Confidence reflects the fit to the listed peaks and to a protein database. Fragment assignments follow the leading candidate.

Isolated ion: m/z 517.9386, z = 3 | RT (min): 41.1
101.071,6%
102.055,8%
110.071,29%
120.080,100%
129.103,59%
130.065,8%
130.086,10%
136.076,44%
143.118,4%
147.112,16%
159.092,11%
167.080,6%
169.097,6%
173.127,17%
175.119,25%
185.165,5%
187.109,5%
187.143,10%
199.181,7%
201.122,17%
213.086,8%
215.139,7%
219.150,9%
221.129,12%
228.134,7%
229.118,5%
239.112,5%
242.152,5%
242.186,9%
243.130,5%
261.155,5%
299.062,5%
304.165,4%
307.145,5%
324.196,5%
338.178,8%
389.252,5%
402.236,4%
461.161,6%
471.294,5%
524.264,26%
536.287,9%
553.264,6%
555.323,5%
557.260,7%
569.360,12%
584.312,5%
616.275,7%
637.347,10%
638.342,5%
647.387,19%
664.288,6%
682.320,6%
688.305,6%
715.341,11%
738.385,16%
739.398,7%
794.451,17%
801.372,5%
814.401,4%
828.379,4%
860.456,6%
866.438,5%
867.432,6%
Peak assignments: 175.119 y1 | 338.178 y2 | 524.264 y3 | 637.347 y4 | 738.385 y5 | 616.275 b5 | 715.341 b6 | 814.401 b7 | 221.129 a2 | 173.127 internal VT-CO | 187.143 internal TL-CO | 201.122 internal VT | 215.139 internal TL | 229.118 internal EV | 239.112 internal TH | 102.055 E immonium | 110.071 H immonium | 120.080 F immonium | 136.076 Y immonium | 159.092 W immonium
Interpretation: TFTHEVVTLWYR 99%
Modifications: none
Monoisotopic mass: 1550.7882 Da
Precursor mass error: +3.7 ppm
Matched intensity: 51%
Cleavages seen: 7 of 11
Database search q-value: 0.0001

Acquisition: The origin of the sample is Arabidopsis thaliana. Conditions of this sample: strain: Col-0; material: seedling nuclei; time: 15-day-old seedlings; medium: MS medium with 1% sucrose; extract: nuclear protein extract. The peptides come from proteins digested with trypsin. The mass spectrometer used for acquisition was Q Exactive Plus.